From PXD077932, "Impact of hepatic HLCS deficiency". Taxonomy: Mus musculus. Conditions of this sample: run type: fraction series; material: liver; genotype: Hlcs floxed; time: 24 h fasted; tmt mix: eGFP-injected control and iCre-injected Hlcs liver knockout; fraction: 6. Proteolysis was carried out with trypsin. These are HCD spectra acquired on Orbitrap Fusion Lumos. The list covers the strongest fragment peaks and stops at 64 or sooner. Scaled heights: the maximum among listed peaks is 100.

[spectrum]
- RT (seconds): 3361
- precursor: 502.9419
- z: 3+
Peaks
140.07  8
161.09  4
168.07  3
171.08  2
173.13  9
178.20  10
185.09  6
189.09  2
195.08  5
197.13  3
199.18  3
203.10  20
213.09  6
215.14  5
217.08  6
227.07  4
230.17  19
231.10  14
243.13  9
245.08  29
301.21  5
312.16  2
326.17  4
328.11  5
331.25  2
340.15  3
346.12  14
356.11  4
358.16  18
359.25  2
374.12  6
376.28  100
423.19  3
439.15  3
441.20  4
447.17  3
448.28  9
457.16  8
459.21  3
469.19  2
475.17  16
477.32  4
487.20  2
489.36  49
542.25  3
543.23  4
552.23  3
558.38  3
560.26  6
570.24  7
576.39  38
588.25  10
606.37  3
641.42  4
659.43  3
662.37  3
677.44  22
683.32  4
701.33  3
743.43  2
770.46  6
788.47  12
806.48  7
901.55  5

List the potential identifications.
TEDELLETSLK[TMT6plex] (near certain)

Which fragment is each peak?
376.28 -> y1 | 489.36 -> y2 | 576.39 -> y3 | 245.08 -> internal-ED | 677.44 -> y4 | 203.10 -> a2 | 230.17 -> intact tag | 358.16 -> internal-DEL | 475.17 -> b4 | 231.10 -> b2 | 346.12 -> b3 | 788.47 -> y5-H2O | 588.25 -> b5 | 243.13 -> internal-EL | 457.16 -> b4-H2O | 570.24 -> b5-H2O | 806.48 -> y5 | 213.09 -> b2-H2O | 374.12 -> internal-EDE | 217.08 -> internal-ED-CO | 560.26 -> a5 | 215.14 -> internal-EL-CO | 328.11 -> b3-H2O | 901.55 -> y6-H2O | 356.11 -> internal-EDE-H2O | 161.09 -> internal-TS-CO | 227.07 -> internal-ED-H2O | 683.32 -> b6-H2O | 447.17 -> a4 | 701.33 -> b6 | 558.38 -> y3-H2O | 340.15 -> internal-DEL-H2O | 659.43 -> y4-H2O | 487.20 -> internal-EDEL | 359.25 -> y1-NH3 | 189.09 -> internal-TS | 171.08 -> internal-TS-H2O

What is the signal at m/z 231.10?
m/z 231.10 corresponds to b2, i.e. the first 2 residues (TE), charge 1+.

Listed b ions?
b2, b3, b4, b5 and b6.